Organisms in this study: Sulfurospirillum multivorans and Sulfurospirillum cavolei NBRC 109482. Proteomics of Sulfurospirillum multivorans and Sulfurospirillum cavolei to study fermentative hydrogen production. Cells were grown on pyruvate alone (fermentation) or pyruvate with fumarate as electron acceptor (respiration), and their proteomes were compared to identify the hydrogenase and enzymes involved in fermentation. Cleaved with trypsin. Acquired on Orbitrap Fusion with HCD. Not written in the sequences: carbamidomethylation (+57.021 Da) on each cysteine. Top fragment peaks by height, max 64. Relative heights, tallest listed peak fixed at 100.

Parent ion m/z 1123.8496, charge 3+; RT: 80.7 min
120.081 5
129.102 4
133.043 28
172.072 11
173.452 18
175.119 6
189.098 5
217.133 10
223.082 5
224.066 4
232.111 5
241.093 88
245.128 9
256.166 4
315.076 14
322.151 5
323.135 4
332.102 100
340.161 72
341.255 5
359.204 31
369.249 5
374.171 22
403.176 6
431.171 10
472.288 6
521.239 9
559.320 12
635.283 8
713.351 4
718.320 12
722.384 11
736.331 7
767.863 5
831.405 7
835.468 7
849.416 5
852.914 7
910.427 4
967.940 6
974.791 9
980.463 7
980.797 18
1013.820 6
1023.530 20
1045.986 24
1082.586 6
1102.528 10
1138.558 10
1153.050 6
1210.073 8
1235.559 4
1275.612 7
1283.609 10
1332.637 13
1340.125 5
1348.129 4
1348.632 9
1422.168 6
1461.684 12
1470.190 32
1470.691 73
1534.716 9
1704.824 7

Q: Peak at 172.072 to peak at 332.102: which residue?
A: The gap is 160.030, which matches cysteine (C) with carbamidomethylation, residue mass 160.031.

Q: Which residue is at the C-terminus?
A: Arginine, symbol R.

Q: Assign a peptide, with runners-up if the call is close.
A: NGCVPFEFNTIGVDDGIAMGHDGMLYSLPSR
Estimated confidence: secure

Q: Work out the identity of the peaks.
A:
120.081	immonium F
133.043	immonium C(cam)
172.072	b2
175.119	y1
217.133	internal PF-28
245.128	internal PF
315.076	b3-17
332.102	b3
359.204	y3
374.171	internal PFE
403.176	a4
431.171	b4
472.288	y4
521.239	internal PFEF
559.320	y5
635.283	internal PFEFN
722.384	y6
736.331	internal PFEFNT
767.863	y14^2
835.468	y7
852.914	y16^2
910.427	y17^2
967.940	y18^2
1023.530	y9
1045.986	y20^2
1102.528	y21^2
1138.558	y10
1153.050	y22^2
1210.073	y23^2
1275.612	y11
1283.609	y24^2
1332.637	y12
1348.129	y25^2
1348.632	y25^2+i
1461.684	y27-17^2
1470.190	y27^2
1470.691	y27^2+i
1534.716	y14
1704.824	y16